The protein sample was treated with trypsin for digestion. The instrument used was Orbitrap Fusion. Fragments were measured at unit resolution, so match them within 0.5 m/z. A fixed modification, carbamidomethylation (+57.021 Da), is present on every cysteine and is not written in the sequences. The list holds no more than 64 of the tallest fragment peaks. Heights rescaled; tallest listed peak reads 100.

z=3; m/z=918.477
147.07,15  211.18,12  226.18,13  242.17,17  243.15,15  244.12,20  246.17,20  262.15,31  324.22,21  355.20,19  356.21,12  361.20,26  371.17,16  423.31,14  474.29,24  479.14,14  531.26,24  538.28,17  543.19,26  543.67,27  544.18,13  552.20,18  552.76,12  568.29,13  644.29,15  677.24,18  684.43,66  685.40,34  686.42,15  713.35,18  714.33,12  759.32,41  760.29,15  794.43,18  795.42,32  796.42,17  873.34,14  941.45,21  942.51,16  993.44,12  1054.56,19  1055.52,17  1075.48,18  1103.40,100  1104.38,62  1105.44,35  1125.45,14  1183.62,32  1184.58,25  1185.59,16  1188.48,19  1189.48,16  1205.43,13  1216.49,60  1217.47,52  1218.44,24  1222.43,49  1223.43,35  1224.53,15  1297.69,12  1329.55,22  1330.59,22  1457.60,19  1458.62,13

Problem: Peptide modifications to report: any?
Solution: No, nothing to report.

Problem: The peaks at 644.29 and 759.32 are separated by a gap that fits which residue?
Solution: The gap comes to 115.03. The residue that fits is aspartate (D), residue mass 115.03.

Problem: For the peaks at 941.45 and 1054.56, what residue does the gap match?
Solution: Delta = 113.11; match: leucine or isoleucine (L/I) (residue mass 113.08).

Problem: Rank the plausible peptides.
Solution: SRGDDIDNTEIIQIELEQPLLVDK
Match confidence: 99%

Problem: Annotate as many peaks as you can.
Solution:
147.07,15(y1)  211.18,12(?)  226.18,13(b2-H2O)  242.17,17(?)  243.15,15(?)  244.12,20(b2)  246.17,20(?)  262.15,31(y2)  324.22,21(?)  355.20,19(?)  356.21,12(?)  361.20,26(y3)  371.17,16(?)  423.31,14(?)  474.29,24(y4)  479.14,14(?)  531.26,24(b5)  538.28,17(?)  543.19,26(?)  543.67,27(?)  544.18,13(?)  552.20,18(b10^2+)  552.76,12(?)  568.29,13(?)  644.29,15(b6)  677.24,18(?)  684.43,66(y6)  685.40,34(y6 M+1)  686.42,15(?)  713.35,18(y12^2+)  714.33,12(?)  759.32,41(b7)  760.29,15(b7 M+1)  794.43,18(y7-H2O)  795.42,32(y7-NH3)  796.42,17(y7-NH3 M+1)  873.34,14(b8)  941.45,21(y8)  942.51,16(y8 M+1)  993.44,12(?)  1054.56,19(y9)  1055.52,17(?)  1075.48,18(?)  1103.40,100(b10)  1104.38,62(b10 M+1)  1105.44,35(?)  1125.45,14(?)  1183.62,32(y10)  1184.58,25(y10 M+1)  1185.59,16(?)  1188.48,19(?)  1189.48,16(?)  1205.43,13(?)  1216.49,60(b11)  1217.47,52(b11 M+1)  1218.44,24(?)  1222.43,49(?)  1223.43,35(?)  1224.53,15(?)  1297.69,12(?)  1329.55,22(b12)  1330.59,22(b12 M+1)  1457.60,19(b13)  1458.62,13(b13 M+1)

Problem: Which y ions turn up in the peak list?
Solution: y1, y2, y3, y4, y6, y8, y9, y10 and y12.

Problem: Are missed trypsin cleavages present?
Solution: Total missed: 1 (after R2).